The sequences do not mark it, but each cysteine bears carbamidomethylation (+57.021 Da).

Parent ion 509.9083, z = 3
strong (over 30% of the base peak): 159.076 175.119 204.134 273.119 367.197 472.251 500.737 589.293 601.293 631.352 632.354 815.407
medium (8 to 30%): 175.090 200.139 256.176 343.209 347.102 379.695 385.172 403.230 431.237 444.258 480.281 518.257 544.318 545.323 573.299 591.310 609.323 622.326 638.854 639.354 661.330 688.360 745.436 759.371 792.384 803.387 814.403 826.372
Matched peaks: y2 (204.134), b2 (256.176), b3 (343.209), int(GCE) (347.102), y3 (367.197), a4 (444.258), b4 (472.251), y4 (480.281), a5 (573.299), y5-H2O (591.310), b5 (601.293), y5 (609.323), y7 (826.372)
Possible identities: {"RVSEETGCEIYGK": "99%"}
Mods: only the fixed ones
Calculated monoisotopic mass: 1526.7035 Da
Explained intensity: 31%
Bonds covered: 9 of 12
Another precursor seems to contribute: TGNISLAQGR, charge 2, m/z 508.78; its peaks: b2 (159.076), y1 (175.119), b3 (273.119), y4 (431.237), y5 (544.318), y6 (631.352)

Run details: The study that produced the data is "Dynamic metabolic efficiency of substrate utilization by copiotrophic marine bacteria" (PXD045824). The study's record names Alteromonas macleodii and Ruegeria pomeroyi DSS-3. Proteolysis: trypsin. Note that the instrument was Orbitrap Fusion.